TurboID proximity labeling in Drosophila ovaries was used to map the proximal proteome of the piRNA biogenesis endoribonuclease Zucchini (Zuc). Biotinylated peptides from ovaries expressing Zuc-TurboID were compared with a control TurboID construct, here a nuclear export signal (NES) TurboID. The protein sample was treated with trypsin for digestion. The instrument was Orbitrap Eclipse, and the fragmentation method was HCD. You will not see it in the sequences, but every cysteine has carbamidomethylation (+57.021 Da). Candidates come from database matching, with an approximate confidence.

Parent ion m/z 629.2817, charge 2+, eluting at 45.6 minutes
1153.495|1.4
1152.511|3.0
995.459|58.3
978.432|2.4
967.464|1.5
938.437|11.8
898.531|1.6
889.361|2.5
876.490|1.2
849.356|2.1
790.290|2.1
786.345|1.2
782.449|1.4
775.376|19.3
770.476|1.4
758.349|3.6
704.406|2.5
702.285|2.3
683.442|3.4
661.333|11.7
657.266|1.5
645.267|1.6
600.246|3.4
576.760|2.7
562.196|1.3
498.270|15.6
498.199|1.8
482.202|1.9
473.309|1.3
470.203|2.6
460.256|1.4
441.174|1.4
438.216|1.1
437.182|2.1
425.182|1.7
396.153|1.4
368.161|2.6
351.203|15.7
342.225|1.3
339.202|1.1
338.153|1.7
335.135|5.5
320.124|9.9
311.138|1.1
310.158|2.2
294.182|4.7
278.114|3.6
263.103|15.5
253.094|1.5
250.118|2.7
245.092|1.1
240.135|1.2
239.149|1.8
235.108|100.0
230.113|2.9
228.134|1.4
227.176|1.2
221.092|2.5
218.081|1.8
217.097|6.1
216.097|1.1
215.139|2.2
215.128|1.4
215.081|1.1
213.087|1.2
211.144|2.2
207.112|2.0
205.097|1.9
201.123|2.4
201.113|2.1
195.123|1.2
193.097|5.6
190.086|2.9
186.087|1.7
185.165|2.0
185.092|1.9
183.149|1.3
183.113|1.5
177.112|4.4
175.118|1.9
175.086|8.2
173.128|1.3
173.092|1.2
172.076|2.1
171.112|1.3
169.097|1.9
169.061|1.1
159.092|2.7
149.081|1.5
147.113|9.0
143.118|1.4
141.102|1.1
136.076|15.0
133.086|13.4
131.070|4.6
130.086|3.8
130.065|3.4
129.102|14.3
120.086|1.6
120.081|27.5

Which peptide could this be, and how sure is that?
{"DFGYNYFGFK": "very strong"}

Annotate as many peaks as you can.
ion	m/z
y(1) +K	147.11
y(2) +F	294.18
y(3) +G	351.20
y(4) +F	498.27
y(5) +Y	661.33
y(6) +N	775.38
y(7) +Y	938.44
y(8) +G	995.46
b(2) +DF	263.10
b(3) +G	320.12
y(1)-H2O	129.10
y(1)-NH3	130.09
y(6)-NH3	758.35
y(8)-NH3	978.43
b(2)-H2O	245.09
a(2)	235.11
internal GY-CO	193.10
internal FG	205.10
internal GY	221.09
internal YN-CO	250.12
internal YN	278.11
internal YF	311.14
internal GYN	335.14
internal FGY	368.16
internal NYF	425.18
internal YNY	441.17
internal FGYN	482.20
internal GYNY	498.20
imm. F	120.08
imm. Y	136.08

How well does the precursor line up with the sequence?
Computed m/z 629.2824, giving -1.1 ppm error.